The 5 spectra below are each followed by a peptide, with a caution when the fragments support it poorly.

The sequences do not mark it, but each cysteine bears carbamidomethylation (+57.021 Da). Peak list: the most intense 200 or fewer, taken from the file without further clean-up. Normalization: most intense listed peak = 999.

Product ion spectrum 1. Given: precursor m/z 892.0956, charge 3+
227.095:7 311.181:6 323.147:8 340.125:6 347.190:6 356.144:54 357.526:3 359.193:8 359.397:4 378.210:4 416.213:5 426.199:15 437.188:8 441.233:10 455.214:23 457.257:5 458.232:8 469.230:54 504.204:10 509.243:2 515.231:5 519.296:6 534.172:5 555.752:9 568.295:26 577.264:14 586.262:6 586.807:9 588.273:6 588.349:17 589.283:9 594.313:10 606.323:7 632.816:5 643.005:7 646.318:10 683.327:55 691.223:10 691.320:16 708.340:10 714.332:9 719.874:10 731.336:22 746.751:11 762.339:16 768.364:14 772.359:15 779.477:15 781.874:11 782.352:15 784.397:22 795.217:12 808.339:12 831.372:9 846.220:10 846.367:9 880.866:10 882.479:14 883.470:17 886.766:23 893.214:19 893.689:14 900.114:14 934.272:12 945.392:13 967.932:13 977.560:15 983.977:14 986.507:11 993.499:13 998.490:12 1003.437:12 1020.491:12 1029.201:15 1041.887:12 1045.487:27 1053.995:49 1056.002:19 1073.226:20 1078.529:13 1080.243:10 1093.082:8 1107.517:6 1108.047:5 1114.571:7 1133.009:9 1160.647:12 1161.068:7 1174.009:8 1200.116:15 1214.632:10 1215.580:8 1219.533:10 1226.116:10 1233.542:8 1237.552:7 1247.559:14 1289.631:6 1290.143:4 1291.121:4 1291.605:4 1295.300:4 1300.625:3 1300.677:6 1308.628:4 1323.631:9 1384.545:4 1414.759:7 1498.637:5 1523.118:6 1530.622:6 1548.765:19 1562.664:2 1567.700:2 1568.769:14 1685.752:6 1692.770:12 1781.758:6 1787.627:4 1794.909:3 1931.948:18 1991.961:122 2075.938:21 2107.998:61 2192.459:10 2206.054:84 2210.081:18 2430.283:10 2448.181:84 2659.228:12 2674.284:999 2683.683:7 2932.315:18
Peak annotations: 519.296 = y4, 606.323 = y5 +S, 882.479 = y7 +YL, 1114.571 = y9 +MT, 1300.677 = y11 +SV, 1991.961 = y17, 1053.995 = y18^2+ +D, 2206.054 = y19 +V, 2448.181 = y21 +EI, 356.144 = b3 +PEE, 469.230 = b4 +I, 568.295 = b5 +V, 683.327 = b6 +D, 993.499 = b9 +PNV, 1237.552 = b11 +DE, 731.336 = b13^2+ +HS, 1548.765 = y13-18, 1045.487 = y18-17^2+, 1215.580 = y21-18^2+, 772.359 = b14-17^2+, 441.233 = a4, 2674.284 = prec, 426.199 = int. VDPN, 509.243 = int. MTYL
Proposed sequence: PEEIVDPNVDEHSVMTYLSQFPK
P(correct): 0.90
Residues whose order the peaks leave open: P1-E2, P7-V9, D10-E11, M15-T16, Y17-L18, Q20-K23

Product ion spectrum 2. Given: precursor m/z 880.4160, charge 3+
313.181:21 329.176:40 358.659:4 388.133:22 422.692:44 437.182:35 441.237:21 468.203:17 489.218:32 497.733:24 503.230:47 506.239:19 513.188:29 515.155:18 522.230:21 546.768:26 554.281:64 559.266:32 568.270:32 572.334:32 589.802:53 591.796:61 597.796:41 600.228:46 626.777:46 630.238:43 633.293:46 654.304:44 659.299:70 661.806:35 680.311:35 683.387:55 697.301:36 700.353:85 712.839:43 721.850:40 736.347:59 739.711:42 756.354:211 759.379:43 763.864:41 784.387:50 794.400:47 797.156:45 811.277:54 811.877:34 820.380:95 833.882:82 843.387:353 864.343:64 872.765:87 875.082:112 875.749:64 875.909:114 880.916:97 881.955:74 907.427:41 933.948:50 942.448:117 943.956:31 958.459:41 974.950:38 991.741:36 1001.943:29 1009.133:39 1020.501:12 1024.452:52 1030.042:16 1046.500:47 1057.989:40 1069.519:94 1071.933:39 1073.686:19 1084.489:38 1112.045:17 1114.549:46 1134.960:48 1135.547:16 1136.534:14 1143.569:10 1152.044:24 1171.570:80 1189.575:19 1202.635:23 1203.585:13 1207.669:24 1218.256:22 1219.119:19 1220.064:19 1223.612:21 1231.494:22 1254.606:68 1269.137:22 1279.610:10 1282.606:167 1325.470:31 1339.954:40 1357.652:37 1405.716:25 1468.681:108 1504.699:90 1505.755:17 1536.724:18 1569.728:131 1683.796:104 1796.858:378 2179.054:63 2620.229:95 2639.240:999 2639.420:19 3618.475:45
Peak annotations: 659.299 = y7, 756.354 = y8 +P, 843.387 = y9 +S, 1171.570 = y12 +TNL, 1357.652 = y13 +W, 1504.699 = y14 +F, 568.270 = b11^2+, 1282.606 = b12 +F, 1468.681 = b13 +W, 1569.728 = b14 +T, 1796.858 = b16 +NL, 942.448 = b17^2+ +S, 1152.044 = y22-17^2+, 559.266 = b11-18^2+, 633.293 = b12-17^2+, 833.882 = b15-17^2+, 1254.606 = a12, 2639.240 = prec
Proposed sequence: FN(+0.98)GGGHINHSIFWTNLSPN(+0.98)GGGEPK
P(correct): 0.60
Other possibilities: FNGGGHIN(+0.98)HSIFWTNLSPN(+0.98)GGGEPK [0.25]; other [0.15]
The site of the modification is ambiguous.

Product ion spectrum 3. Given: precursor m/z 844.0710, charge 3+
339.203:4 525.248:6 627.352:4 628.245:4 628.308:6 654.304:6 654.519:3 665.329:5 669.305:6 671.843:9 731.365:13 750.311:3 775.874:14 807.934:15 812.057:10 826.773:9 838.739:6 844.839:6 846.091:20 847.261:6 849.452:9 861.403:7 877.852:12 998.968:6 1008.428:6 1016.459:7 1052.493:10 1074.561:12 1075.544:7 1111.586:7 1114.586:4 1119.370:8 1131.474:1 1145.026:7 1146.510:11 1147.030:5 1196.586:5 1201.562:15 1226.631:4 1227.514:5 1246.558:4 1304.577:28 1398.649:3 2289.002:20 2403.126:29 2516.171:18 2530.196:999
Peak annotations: 731.365 = y6, 1304.577 = y12, 1016.459 = y18^2+, 2289.002 = y21 +DAA, 1145.026 = y21^2+, 1201.562 = y22^2+ +I, 627.352 = b6, 1111.586 = b10, 1226.631 = b11 +D, 339.203 = b3-18, 2530.196 = prec
Proposed sequence: KIDAAQNWLADPNGGPEGEEQIR, carrying a sodium ion in place of a proton (+21.982 Da) at an undetermined site
P(correct): 0.40
Other possibilities: other [0.60]

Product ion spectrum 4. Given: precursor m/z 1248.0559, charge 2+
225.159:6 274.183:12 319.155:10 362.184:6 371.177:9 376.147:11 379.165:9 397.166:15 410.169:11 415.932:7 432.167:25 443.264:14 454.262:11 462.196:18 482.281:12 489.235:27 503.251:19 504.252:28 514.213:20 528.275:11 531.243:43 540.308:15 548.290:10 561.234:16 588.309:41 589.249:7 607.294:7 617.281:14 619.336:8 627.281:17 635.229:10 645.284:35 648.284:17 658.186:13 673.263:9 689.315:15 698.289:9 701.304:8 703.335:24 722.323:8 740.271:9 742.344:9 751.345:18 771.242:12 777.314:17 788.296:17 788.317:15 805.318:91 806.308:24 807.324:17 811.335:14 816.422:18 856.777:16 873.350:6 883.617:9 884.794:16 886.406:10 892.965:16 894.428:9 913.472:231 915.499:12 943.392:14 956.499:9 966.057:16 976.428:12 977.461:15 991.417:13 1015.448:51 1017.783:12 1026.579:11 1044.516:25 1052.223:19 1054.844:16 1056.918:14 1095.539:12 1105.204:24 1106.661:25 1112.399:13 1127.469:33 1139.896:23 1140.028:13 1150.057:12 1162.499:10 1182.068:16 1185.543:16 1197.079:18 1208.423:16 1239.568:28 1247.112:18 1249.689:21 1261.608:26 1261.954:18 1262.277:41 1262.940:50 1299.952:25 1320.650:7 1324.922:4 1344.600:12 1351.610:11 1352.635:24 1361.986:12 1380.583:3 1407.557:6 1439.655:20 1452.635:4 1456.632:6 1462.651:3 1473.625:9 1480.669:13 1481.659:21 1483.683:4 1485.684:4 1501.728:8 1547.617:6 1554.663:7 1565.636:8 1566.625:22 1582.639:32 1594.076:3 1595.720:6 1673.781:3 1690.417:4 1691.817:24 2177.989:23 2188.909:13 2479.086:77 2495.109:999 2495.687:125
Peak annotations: 489.235 = y4, 588.309 = y5 +V, 703.335 = y6 +D, 816.422 = y7 +L, 913.472 = y8 +P, 1044.516 = y9 +M, 1351.610 = y11 +CF, 1480.669 = y12 +E, 2177.989 = y18, 1140.028 = y19^2+ +T, 432.167 = b4, 531.243 = b5 +V, 645.284 = b6 +N, 805.318 = b7 +C, 1015.448 = b9 +PI, 1582.639 = b13, 1462.651 = y12-18, 1673.781 = y14-17, 514.213 = b5-17, 627.281 = b6-18, 788.296 = b7-17, 1127.469 = b10-17, 1565.636 = b13-17, 2188.909 = b19-17, 2495.109 = prec, 371.177 = int. CPI
Proposed sequence: TN(+0.98)TNVNCPIECFMPLDVQADR
P(correct): 0.85
Other possibilities: TNTN(+0.98)VNCPIECFMPLDVQADR [0.10]
The site of the modification is ambiguous.
Residues whose order the peaks leave open: T1-N2, P8-I9, C11-F12, Q18-R21

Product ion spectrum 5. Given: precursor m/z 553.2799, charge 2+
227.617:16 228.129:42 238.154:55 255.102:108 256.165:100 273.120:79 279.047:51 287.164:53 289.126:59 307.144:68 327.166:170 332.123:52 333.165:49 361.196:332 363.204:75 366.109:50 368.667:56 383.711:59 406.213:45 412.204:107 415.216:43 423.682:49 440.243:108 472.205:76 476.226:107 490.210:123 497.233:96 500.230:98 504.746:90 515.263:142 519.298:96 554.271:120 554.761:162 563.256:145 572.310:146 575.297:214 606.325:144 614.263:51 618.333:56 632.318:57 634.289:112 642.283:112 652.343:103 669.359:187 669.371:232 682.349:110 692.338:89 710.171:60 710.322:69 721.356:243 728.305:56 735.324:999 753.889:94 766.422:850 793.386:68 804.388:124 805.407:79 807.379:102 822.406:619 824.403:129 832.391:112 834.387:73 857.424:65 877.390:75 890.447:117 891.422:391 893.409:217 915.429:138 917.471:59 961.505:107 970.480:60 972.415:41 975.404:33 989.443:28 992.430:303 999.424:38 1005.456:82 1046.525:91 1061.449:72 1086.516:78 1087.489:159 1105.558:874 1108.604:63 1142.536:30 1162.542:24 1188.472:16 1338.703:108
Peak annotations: 307.144 = y2 +CK, 406.213 = y3 +V, 519.298 = y4 +L, 606.325 = y5 +S, 721.356 = y6 +D, 822.406 = y7 +T, 500.230 = b5, 804.388 = y7-18, 917.471 = y8-18, 682.349 = b7-18, 256.165 = a3, 1105.558 = prec
Proposed sequence: ST(-18.01)LTDSLVCK
P(correct): 0.20
Other possibilities: S(-18.01)TLTDSLVCK [0.15]; other [0.65]
The site of the modification is ambiguous.

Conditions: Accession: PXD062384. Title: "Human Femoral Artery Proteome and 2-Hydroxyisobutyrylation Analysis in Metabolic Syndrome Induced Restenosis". Organism of origin: Homo sapiens. The study examines how metabolic syndrome relates to restenosis after stenting in peripheral arterial disease, profiling the proteome and lysine 2-hydroxyisobutyrylation (Khib) in human femoral artery tissue. Whole-proteome and Khib-modified peptide analyses were performed on restenotic vessels from patients with and without metabolic syndrome. Digestion enzyme: trypsin. Spectra from timsTOF Pro. Fragment m/z values are singly charged equivalents where a charge could be assigned, and as recorded otherwise.